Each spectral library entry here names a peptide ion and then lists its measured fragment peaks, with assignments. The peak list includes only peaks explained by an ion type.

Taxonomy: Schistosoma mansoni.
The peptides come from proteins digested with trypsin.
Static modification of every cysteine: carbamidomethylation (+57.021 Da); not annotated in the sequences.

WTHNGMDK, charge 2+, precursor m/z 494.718
84.081,77 (imm K-NH3) | 88.040,5 (imm D) | 104.053,7 (imm M) | 110.072,44 (imm H) |
129.102,62 (y1-H2O) | 130.086,40 (y1-NH3) | 147.113,45 (y1) | 159.092,100 (imm W) |
239.114,9 (int TH) | 252.109,8 (int HN) | 262.140,22 (y2) | 351.156,5 (y6^2) |
450.201,21 (y4) | 564.246,43 (y5) | 579.236,9 (b5-NH3) | 701.304,48 (y6) |
802.351,46 (y7) | 825.298,12 (b7-NH3)
Estimated confidence: 0.99